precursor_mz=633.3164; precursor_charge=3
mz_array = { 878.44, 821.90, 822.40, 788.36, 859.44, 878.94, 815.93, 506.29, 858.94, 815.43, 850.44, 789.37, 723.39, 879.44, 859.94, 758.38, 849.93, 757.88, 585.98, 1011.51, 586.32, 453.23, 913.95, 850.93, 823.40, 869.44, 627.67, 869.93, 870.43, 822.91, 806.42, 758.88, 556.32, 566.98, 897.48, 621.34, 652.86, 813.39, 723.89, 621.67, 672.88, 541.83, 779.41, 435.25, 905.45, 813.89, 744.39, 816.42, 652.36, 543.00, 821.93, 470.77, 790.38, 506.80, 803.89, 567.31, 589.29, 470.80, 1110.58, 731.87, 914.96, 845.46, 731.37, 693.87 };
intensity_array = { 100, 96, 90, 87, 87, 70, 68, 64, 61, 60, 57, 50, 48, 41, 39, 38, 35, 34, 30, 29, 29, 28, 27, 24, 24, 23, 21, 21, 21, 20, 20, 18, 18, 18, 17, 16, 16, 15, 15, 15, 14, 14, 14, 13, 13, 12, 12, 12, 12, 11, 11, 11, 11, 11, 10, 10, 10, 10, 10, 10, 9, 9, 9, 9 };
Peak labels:
453.23	y4+
788.36	y7+ +PHT
757.88	y13++
821.90	y14++ +Q
878.44	y15++ +L
585.98	y15+++
913.95	y16++ +A
897.48	b8+
1011.51	b9+ +N
506.29	b9++
1110.58	b10+ +V
672.88	b12++ +PH
723.39	b13++ +T
815.43	b15++ +PS
858.94	b16++ +S
652.36	b6-NH3+
435.25	y4-H2O+ or y8-H2O++
627.67	precursor-H2O+++
789.37	y7+ isotope
Putative IDs:
1. AALQERLDNVPHTPSSY - 99%
Elemental formula: C82H128N24O28; Calculated mass: 1896.9330 Da; Explained intensity: 43%; Bond coverage: 11 of 16; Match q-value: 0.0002; From protein: Nucleosome assembly protein 1-like 4 (NAP1L4, Q99733); Protein's organism: Homo sapiens; Order not fixed by the main ion series: E5-D8, P11-H12, P14-S15

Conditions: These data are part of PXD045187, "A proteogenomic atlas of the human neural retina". Organism(s): Homo sapiens. The sample: material: neural retina; clinical group: healthy (no visual impairment). Enzymatic digestion was performed using chymotrypsin. MS instrument: timsTOF Pro 2. MS2 resolution: low (0.5 m/z tolerance).